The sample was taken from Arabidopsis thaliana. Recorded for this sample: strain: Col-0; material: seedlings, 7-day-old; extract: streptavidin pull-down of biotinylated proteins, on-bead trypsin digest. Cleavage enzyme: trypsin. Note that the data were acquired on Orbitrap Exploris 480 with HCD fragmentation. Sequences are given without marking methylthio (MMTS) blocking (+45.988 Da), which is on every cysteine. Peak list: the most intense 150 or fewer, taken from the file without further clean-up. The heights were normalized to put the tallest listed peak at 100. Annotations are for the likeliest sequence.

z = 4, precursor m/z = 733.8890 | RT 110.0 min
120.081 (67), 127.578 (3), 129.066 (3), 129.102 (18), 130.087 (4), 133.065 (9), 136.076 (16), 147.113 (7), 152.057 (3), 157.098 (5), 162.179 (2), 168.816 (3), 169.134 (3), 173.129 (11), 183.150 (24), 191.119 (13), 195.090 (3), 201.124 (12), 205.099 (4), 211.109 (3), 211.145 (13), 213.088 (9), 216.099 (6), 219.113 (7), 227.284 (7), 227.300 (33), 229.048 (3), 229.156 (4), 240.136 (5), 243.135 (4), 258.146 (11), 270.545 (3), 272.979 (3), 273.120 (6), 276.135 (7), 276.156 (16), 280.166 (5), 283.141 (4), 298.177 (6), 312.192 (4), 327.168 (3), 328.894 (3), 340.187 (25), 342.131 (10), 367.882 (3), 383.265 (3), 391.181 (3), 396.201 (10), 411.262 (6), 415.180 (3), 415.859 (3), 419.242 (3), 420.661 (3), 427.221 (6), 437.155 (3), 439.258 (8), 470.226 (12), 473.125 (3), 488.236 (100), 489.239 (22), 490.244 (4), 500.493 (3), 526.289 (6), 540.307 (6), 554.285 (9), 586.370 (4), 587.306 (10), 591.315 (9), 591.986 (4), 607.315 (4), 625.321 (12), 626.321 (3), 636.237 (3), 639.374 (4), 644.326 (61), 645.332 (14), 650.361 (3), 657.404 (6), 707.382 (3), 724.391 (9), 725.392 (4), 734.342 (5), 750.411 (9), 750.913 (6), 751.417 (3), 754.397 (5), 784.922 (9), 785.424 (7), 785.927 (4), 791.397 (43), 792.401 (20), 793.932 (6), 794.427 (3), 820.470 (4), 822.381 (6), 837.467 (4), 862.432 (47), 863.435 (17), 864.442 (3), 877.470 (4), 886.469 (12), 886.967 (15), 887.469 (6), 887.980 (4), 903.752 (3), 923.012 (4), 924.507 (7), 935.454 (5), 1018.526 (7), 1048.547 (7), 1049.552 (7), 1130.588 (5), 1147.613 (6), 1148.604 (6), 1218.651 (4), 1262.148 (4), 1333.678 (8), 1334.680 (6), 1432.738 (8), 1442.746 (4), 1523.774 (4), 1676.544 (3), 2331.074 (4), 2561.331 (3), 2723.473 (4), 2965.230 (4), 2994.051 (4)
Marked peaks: 147.113 (y1 +K); 276.156 (y2 +E); 391.181 (y3 +D); 488.236 (y4 +P); 587.306 (y5 +V); 644.326 (y6 +G); 791.397 (y7 +F); 396.201 (y7 2+); 862.432 (y8 +A); 1018.526 (y10 +GV); 201.124 (b2 +IS); 298.177 (b3 +P); 411.262 (b4 +I); 540.307 (b5 +E); 639.374 (b6 +V); 754.397 (b7 +D); 924.507 (b9 +AV); 129.102 (y1-H2O); 130.087 (y1-NH3); 258.146 (y2-H2O); 470.226 (y4-H2O); 280.166 (b3-H2O); 173.129 (a2); 383.265 (a4); 157.098 (GV internal); 183.150 (PI-CO internal); 191.119 (AF-CO internal); 205.099 (FG internal); 211.145 (PI internal); 213.088 (PD internal); 216.099 (SQ internal); 219.113 (AF internal); 243.135 (IE internal); 273.120 (SQG internal); 276.135 (AFG internal); 340.187 (PIE internal); 342.131 (PDE internal); 415.180 (EVDA internal); 427.221 (SPIE internal); 439.258 (PIEV internal); 554.285 (PIEVD internal); 625.321 (PIEVDA internal); 120.081 (F immonium); 489.239 (y4 isotope); 490.244 (y4 2nd isotope); 626.321 (PIEVDA internal isotope); 645.332 (y6 isotope); 792.401 (y7 isotope); 863.435 (y8 isotope); 864.442 (y8 2nd isotope)
Call: ISPIEVDAVLLTHPDVSQGVAFGVPDEK (0.99)
PTMs: none | Monoisotopic mass: 2931.5230 Da | Precursor mass error: +1.3 ppm | Explained intensity: 65% | Cleavages seen: 16 of 27 | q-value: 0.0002 | Neutral mass: 2931.527 Da | Order taken from the database: I1-S2, A8-V9, L10-Q18, G19-V20